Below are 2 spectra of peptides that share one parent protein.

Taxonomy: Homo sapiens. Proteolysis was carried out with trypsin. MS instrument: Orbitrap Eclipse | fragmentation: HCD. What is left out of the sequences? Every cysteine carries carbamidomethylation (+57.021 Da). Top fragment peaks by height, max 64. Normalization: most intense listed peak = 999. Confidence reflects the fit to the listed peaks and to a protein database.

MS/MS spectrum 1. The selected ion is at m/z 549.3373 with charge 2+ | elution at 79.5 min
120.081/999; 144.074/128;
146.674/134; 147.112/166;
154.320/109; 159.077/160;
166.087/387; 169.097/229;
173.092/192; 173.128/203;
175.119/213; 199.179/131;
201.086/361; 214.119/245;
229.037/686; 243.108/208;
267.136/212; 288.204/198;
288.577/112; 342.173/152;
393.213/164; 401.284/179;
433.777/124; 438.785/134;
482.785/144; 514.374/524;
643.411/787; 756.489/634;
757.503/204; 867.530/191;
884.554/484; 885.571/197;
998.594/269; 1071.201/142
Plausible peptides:
1. VNQLELILR: very high, 99%
Assignments:
- 175.119: y1
- 288.204: y2
- 401.284: y3
- 514.374: y4
- 643.411: y5
- 756.489: y6
- 884.554: y7
- 998.594: y8
- 214.119: b2
- 342.173: b3
- 867.530: y7-NH3
- 433.777: y7-H2O++
- 243.108: internal-NQ

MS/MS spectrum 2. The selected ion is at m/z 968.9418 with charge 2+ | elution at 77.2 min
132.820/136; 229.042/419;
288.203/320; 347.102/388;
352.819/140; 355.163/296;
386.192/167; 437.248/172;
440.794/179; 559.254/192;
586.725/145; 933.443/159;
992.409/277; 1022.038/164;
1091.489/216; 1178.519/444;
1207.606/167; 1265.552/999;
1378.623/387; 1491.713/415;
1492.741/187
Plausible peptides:
1. GECVLLSSVDNCAEDIR: very high, 99%
Assignments:
- 288.203: y2
- 992.409: y8
- 1091.489: y9
- 1178.519: y10
- 1265.552: y11
- 1378.623: y12
- 1491.713: y13
- 347.102: b3
- 559.254: b5

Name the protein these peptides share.
Signal-induced proliferation-associated 1-like protein 2 (SIPA1L2, Q9P2F8).